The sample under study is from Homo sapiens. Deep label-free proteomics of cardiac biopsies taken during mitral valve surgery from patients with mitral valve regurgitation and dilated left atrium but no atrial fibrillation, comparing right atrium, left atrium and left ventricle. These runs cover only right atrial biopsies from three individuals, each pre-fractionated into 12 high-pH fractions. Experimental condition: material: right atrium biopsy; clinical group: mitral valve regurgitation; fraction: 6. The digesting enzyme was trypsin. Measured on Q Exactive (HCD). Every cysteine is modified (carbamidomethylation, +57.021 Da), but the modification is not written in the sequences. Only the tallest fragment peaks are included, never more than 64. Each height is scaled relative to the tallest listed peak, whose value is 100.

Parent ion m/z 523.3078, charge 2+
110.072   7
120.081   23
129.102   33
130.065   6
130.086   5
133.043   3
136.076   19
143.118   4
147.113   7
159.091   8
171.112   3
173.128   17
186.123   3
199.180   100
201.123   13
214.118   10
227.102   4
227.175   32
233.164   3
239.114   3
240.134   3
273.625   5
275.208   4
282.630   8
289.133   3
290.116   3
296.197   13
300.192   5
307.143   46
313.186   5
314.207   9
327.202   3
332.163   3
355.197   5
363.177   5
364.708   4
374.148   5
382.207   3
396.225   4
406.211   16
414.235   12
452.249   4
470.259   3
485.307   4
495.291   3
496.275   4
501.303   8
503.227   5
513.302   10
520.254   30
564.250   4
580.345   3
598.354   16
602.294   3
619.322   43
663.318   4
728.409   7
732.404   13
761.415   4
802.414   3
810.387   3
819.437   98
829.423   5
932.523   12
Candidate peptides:
  LLSIVNVCK (confident)
Formula: C46H84N12O13S; Error: +0.9 ppm; Bonds covered: 8 of 8; Taxon: Homo sapiens; Observed mass: 1044.601 Da; Order not fixed by the main ion series: none
Explained peaks: 147.113 is y1; 307.143 is y2; 406.211 is y3; 520.254 is y4; 619.322 is y5; 732.404 is y6; 819.437 is y7; 932.523 is y8; 227.175 is b2; 314.207 is b3; 129.102 is y1-H2O; 130.086 is y1-NH3; 289.133 is y2-H2O; 290.116 is y2-NH3; 503.227 is y4-NH3; 602.294 is y5-NH3; 802.414 is y7-NH3; 296.197 is b3-H2O; 199.180 is a2; 173.128 is internal LS-CO; 186.123 is internal VN-CO; 201.123 is internal LS; 214.118 is internal VN; 300.192 is internal SIV; 313.186 is internal VNV; 327.202 is internal IVN; 374.148 is internal NVC; 414.235 is internal SIVN; 133.043 is imm. C(cam)